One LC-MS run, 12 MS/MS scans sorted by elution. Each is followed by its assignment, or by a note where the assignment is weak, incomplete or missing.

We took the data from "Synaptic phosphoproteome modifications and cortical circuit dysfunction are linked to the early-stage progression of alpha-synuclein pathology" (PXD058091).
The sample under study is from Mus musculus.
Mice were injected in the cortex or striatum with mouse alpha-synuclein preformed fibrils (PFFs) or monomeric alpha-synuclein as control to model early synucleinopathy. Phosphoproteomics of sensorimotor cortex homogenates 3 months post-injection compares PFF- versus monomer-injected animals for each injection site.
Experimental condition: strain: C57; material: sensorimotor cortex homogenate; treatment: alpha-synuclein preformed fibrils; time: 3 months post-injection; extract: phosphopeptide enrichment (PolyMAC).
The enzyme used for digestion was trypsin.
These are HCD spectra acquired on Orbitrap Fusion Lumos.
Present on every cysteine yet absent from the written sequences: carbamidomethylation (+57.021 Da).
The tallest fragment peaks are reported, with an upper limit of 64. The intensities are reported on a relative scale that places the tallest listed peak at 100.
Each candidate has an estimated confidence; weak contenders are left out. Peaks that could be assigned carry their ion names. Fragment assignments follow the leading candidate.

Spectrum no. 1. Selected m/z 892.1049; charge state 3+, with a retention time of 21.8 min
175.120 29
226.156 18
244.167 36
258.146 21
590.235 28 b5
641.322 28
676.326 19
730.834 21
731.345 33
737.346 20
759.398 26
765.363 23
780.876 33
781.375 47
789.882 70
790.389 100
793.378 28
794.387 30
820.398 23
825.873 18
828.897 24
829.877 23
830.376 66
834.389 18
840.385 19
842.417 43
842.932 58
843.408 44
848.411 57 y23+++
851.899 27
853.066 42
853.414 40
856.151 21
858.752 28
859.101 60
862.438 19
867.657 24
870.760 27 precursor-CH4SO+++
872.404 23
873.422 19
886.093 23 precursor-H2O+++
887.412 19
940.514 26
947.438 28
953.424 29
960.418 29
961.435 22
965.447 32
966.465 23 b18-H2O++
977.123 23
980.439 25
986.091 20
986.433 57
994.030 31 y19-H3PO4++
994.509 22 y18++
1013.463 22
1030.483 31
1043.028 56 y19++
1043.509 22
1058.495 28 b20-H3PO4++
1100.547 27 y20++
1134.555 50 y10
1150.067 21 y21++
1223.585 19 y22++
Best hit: MPM(+15.99)VDPEAQAPTKQPPKSS(+79.97)PNTVK 55% or MPM(+15.99)VDPEAQAPTKQPPKS(+79.97)SPNTVK 20% or MPM(+15.99)VDPEAQAPTKQPPKSSPNT(+79.97)VK 10% or anything else 15%

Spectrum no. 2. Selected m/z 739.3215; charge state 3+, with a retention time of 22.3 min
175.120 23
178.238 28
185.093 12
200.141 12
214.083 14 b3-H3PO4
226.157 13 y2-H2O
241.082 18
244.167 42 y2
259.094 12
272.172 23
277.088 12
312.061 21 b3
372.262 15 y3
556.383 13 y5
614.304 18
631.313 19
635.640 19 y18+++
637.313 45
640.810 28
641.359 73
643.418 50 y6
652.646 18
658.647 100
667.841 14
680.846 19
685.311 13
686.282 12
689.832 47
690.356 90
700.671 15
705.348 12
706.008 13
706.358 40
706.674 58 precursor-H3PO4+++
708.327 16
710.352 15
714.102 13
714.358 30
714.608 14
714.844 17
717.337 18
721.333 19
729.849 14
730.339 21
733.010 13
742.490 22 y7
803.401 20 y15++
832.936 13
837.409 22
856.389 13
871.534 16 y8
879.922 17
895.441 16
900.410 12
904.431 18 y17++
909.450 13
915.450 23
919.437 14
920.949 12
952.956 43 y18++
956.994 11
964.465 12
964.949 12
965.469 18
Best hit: SGS(+79.97)PSDNSGAEEM(+15.99)EVSLAKPK 55% or S(+79.97)GSPSDNSGAEEM(+15.99)EVSLAKPK 35%

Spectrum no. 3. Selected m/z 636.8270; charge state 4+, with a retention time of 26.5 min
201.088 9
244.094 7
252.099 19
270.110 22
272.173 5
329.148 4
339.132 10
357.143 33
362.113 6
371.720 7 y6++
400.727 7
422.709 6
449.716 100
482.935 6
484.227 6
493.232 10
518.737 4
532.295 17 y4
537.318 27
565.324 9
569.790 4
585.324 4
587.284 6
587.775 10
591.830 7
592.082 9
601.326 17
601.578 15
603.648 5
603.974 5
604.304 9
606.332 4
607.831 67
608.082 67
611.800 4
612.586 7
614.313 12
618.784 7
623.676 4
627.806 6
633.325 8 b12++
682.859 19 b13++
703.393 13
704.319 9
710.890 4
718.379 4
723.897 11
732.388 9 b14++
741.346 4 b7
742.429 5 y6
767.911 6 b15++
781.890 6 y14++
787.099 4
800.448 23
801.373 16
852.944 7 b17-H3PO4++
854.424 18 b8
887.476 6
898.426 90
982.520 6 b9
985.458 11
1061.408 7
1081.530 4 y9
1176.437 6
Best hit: M(+15.99)ERPGPGIKPGEVVATS(+79.97)PLPCKK 80% or M(+15.99)ERPGPGIKPGEVVAT(+79.97)SPLPCKK 5%

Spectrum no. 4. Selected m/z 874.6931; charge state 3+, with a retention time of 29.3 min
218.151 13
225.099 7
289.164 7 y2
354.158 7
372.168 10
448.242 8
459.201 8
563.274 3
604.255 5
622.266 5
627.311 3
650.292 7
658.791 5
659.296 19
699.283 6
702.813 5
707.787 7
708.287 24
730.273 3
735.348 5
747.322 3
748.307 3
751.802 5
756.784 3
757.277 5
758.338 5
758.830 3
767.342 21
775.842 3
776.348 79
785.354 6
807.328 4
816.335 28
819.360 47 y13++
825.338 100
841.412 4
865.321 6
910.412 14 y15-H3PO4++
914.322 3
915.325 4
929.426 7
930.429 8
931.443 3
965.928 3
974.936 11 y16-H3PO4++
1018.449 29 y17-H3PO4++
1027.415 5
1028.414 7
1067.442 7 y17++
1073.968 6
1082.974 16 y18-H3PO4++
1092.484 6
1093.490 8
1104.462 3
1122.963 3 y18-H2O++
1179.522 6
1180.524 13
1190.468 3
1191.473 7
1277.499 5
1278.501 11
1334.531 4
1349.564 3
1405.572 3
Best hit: SSGQESES(+79.97)IPEYTAEEEREDNR 90%
Precursor error: +6.6 ppm
Stretches of unproven order: S1-E5, S6-I9, P10-D20, N21-R22

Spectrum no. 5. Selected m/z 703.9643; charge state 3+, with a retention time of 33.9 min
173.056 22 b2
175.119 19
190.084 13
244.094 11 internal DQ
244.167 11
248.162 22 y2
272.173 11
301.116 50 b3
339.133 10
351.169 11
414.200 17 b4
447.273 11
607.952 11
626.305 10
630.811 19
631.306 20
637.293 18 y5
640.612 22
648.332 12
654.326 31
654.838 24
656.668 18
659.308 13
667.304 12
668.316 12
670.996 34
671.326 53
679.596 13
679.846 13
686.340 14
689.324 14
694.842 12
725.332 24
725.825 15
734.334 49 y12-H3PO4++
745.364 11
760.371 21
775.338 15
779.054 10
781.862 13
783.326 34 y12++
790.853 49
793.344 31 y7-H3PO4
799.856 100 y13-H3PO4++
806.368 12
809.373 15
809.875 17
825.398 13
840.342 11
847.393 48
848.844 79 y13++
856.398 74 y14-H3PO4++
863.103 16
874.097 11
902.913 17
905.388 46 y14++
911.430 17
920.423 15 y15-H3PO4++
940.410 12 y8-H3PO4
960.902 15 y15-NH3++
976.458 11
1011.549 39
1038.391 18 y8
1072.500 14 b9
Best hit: GDQLMNRQEFSS(+79.97)EEMTK 55% or GDQLMNRQEFS(+79.97)SEEMTK 45%

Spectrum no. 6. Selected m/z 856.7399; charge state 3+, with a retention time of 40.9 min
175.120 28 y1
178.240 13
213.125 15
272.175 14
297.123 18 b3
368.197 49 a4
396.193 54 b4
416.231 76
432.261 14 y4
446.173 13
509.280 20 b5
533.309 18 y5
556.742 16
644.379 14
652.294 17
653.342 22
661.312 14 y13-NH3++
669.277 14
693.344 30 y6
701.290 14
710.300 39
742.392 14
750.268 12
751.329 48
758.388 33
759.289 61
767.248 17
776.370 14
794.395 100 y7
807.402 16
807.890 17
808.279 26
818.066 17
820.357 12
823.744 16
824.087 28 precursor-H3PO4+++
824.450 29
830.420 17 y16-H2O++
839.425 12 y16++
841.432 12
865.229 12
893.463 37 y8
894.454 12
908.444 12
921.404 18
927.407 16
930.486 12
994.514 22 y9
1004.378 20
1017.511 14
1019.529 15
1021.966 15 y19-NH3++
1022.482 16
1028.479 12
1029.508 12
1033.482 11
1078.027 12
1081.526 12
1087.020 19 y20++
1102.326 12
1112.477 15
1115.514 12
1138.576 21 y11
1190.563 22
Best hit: (-17.03)-QQGVLQSS(+79.97)PKNAEGSTVTCTGSIR 75% or (-17.03)-QQGVLQS(+79.97)SPKNAEGSTVTCTGSIR 20%

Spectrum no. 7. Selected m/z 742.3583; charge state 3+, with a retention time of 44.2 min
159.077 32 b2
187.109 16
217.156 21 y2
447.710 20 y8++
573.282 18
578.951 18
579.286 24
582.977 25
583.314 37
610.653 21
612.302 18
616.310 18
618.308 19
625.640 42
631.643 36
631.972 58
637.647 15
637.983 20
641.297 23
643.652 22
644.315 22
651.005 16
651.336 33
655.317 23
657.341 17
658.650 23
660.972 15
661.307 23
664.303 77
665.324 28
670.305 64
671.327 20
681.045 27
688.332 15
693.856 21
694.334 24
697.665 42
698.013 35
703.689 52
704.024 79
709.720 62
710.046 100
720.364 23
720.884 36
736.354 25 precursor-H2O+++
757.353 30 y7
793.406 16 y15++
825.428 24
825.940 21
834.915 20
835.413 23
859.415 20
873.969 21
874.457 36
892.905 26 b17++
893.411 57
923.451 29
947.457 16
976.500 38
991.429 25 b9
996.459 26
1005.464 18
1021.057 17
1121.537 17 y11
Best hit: SASS(+79.97)LNHTILAGVHSNDHSVV 40% or SAS(+79.97)SLNHTILAGVHSNDHSVV 35% or SASSLNHT(+79.97)ILAGVHSNDHSVV 10% or S(+79.97)ASSLNHTILAGVHSNDHSVV 5%

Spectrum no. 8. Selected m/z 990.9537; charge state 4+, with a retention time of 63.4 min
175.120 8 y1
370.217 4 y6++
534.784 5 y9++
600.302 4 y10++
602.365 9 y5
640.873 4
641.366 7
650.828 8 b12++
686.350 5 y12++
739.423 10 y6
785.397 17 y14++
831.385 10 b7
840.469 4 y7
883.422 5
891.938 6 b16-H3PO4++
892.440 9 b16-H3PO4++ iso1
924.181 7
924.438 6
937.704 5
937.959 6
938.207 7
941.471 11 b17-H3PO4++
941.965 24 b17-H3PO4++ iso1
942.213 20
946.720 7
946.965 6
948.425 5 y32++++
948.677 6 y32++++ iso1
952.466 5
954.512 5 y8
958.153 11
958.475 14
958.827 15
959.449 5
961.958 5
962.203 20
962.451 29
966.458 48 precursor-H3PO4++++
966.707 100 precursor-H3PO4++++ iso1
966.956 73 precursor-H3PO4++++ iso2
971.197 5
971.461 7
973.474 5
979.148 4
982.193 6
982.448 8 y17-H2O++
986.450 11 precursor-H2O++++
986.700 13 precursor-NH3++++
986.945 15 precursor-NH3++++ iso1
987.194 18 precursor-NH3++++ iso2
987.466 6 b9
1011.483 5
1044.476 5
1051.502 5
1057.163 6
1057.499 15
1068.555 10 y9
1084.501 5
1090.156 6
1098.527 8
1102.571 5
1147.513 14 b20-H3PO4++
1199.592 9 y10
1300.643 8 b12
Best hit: GIYSCIHGVAIEERQS(+79.97)VMNS(+79.97)PTATMNNTHSNILR 80% or GIYS(+79.97)CIHGVAIEERQSVMNS(+79.97)PTATMNNTHSNILR 10%

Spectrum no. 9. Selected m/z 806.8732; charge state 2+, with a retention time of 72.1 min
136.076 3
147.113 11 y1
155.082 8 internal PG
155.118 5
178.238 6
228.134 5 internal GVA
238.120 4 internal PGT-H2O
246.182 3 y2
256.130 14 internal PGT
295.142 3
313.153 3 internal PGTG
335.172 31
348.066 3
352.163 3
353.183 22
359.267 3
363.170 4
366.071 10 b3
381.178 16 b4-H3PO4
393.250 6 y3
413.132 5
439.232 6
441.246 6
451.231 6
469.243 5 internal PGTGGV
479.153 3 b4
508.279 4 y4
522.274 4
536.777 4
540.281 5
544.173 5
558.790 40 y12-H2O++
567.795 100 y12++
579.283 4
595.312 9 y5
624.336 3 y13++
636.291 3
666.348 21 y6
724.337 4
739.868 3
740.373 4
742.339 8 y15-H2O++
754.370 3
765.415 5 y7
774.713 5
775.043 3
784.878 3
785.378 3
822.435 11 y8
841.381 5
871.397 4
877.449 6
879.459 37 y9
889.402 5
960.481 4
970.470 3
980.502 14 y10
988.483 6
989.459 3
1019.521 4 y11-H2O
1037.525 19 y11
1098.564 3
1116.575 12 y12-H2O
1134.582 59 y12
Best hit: (-17.03)-QSS(+79.97)LPGTGGVASDFVK 50% or (-17.03)-QS(+79.97)SLPGTGGVASDFVK 50%

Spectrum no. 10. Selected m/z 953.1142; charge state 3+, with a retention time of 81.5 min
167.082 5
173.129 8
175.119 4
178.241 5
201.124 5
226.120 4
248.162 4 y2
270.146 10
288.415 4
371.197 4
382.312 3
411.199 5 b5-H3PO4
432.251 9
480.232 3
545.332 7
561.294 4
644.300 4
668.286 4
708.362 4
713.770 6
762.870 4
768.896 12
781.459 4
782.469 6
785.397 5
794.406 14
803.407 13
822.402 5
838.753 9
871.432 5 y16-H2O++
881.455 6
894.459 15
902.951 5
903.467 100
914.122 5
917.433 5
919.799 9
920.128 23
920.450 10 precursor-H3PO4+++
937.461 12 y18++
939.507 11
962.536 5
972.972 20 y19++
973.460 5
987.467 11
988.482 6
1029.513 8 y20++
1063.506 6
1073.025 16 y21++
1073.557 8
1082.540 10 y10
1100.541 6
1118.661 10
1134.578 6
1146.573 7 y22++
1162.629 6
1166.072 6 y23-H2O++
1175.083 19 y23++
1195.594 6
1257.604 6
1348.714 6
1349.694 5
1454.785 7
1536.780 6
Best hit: GNS(+79.97)GLGFSIAGGTDNPHIGDDSSIFITK 90%
Precursor error: +8.4 ppm
Stretches of unproven order: G1-L5, G11-I18, G19-I26, T27-K28

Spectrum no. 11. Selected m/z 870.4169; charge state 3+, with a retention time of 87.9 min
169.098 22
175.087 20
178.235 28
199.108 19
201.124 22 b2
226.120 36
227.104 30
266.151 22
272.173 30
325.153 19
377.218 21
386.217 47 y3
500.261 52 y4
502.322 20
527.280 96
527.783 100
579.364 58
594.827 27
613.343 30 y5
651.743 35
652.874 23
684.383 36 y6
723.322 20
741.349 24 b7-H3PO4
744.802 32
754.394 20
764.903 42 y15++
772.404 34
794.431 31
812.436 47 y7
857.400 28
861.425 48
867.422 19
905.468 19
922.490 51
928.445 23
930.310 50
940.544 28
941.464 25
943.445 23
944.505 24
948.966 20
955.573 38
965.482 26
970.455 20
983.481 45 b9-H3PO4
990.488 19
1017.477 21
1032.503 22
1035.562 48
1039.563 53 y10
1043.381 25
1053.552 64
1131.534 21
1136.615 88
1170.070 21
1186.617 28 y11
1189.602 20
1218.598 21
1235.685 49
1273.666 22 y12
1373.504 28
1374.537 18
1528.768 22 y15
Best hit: SIS(+79.97)QEDVELPSASFGGLQALNPNR 75% or S(+79.97)ISQEDVELPSASFGGLQALNPNR 15%

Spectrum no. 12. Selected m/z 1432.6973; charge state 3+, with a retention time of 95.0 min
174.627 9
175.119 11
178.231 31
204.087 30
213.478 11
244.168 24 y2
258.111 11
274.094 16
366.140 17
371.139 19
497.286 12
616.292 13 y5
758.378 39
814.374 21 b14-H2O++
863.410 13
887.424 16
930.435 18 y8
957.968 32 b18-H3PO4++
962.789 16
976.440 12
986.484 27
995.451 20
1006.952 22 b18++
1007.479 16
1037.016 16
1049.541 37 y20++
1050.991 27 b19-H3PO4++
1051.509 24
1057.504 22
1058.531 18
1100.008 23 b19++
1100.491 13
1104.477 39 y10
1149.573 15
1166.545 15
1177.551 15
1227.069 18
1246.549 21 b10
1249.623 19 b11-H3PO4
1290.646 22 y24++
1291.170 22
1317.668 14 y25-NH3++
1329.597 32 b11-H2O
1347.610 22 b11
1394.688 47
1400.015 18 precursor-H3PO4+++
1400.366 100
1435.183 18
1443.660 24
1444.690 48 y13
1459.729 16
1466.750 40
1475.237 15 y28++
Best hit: LRTES(+79.97)IEEHATPNSAPAQWPGVSSLINLLSSAQDEDQPK 60% or LRT(+79.97)ESIEEHATPNSAPAQWPGVSSLINLLSSAQDEDQPK 25% or anything else 15%